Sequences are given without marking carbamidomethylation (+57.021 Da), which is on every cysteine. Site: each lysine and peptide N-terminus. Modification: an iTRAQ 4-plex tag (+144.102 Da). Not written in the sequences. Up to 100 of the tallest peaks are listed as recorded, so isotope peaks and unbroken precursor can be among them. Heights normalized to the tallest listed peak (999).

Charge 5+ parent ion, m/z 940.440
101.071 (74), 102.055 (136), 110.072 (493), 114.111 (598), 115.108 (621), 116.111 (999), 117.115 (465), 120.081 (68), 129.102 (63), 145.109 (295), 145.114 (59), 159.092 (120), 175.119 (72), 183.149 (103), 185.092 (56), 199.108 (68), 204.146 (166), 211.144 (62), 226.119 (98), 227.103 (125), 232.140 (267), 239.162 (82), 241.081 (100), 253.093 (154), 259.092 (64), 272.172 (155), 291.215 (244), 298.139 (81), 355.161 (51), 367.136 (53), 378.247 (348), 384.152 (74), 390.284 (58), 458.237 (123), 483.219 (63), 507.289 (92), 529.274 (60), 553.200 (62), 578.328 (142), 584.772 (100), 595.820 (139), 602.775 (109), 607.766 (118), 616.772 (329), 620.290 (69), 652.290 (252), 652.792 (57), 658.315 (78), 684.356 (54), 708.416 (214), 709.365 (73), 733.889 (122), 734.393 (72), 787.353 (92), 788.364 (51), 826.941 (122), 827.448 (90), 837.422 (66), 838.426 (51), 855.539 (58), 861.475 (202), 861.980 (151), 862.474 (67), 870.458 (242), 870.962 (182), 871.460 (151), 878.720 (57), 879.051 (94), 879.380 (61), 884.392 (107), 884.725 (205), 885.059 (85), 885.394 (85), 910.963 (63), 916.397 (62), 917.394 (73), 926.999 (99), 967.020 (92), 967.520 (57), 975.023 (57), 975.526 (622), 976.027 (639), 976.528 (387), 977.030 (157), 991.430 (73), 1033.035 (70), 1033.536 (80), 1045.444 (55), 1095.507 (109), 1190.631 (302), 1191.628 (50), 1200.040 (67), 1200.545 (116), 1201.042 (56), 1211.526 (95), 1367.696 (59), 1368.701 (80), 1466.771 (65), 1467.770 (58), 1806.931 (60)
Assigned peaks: 101.071 [imm(Q)]; 102.055 [imm(E)]; 110.072 [imm(H)]; 114.111 [tag reporter]; 115.108 [tag reporter]; 116.111 [tag reporter]; 117.115 [tag reporter]; 145.109 [whole tag]; 183.149 [internal PL-CO]; 199.108 [internal PE-CO]; 204.146 [a1]; 211.144 [internal PL]; 227.103 [internal PE]; 232.140 [b1]; 241.081 [internal EE-H2O]; 253.093 [internal HD]; 259.092 [internal EE]; 291.215 [y1]; 298.139 [internal PEA]; 367.136 [internal NHD]; 378.247 [y2]; 458.237 [b3]; 507.289 [y3]; 529.274 [b4]; 578.328 [y4]; 658.315 [b5]; 684.356 [y9^2+]; 709.365 [y5]; 733.889 [y10^2+]; 734.393 [y10^2+ 13C]; 787.353 [b6]; 788.364 [b6 13C]; 826.941 [y12^2+]; 827.448 [y12^2+ 13C]; 837.422 [y6]; 838.426 [y6 13C]; 870.458 [y13^2+]; 870.962 [y13^2+ 13C]; 871.460 [y13^2+ 13C2]; 916.397 [b7]; 926.999 [y14^2+]; 967.020 [y15-NH3^2+]; 967.520 [y15-NH3^2+ 13C]; 975.526 [y15^2+]; 976.027 [y15^2+ 13C]; 976.528 [y15^2+ 13C2]; 977.030 [y15^2+ 13C3]; 1033.035 [y16^2+]; 1033.536 [y16^2+ 13C]; 1045.444 [b8]; 1095.507 [y8]; 1200.040 [b20-H3PO4^2+]; 1200.545 [b20-H3PO4^2+ 13C]; 1201.042 [b20-H3PO4^2+ 13C2]; 1367.696 [y9]; 1368.701 [y9 13C]; 1466.771 [y10]; 1467.770 [y10 13C]
Proposed peptide: SPEAEEEEEQVMVRS(+79.97)LEGENHDPLSSVVKEEQMAESK
Est. probability: 0.99
Alternative assignments: none in contention
Calculated monoisotopic mass: 4697.1727 Da; Intensity explained: 70%; Backbone bonds with an ion: 21 of 36

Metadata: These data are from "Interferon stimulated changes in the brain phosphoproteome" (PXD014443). Species of origin: Mus musculus. Protease for the digest: trypsin. These spectra were measured on Q Exactive.